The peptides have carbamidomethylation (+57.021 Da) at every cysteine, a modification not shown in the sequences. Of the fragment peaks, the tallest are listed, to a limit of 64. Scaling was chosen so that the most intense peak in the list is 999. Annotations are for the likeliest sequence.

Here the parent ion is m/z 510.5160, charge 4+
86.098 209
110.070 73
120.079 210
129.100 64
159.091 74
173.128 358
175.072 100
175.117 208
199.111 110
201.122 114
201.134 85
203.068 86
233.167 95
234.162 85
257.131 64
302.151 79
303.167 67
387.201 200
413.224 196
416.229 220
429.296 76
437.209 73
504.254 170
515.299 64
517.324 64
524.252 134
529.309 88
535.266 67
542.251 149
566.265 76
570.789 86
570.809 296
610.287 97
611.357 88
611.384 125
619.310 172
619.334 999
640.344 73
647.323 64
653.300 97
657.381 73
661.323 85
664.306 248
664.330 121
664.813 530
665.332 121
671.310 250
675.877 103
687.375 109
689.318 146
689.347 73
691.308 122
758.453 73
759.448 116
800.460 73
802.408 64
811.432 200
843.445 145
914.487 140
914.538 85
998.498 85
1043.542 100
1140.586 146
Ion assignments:
- 175.117: y1 +R
- 387.201: y3 +PD
- 515.299: y4 +K
- 1043.542: y9
- 1140.586: y10 +P
- 570.809: y10^2
- 619.334: y11^2 +P
- 413.224: y11^3
- 675.877: y12^2 +L
- 843.445: y15^2 +TSF
- 542.251: b6
- 689.318: b7 +F
- 802.408: b8 +L
- 611.357: y5-NH3
- 437.209: b5-H2O
- 524.252: b6-H2O
- 671.310: b7-H2O
- 610.287: PPEASQ internal
- 86.098: imm L/I
- 120.079: imm F
First choice: QGAPTSFLPPEASQLKPDR (confidence 99%)
Precursor mass error: -6.6 ppm | Backbone bonds with an ion: 9 of 18 | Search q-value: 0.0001 | From protein: Heterogeneous nuclear ribonucleoprotein U-like protein 1 (HNRNPUL1, Q9BUJ2) | Protein's organism: Homo sapiens | Neutral mass: 2038.035 Da

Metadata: The sample comes from Homo sapiens. Shotgun proteome profiling of a human induced pluripotent stem cell line using a long monolithic silica C18 column without prefractionation. Replicate injections were measured to build a protein database; no experimental comparison is designed. Sample details: material: induced pluripotent stem cells; strain: 32R1-P32. The sample was digested using trypsin. The mass spectrometer used for acquisition was TripleTOF 5600.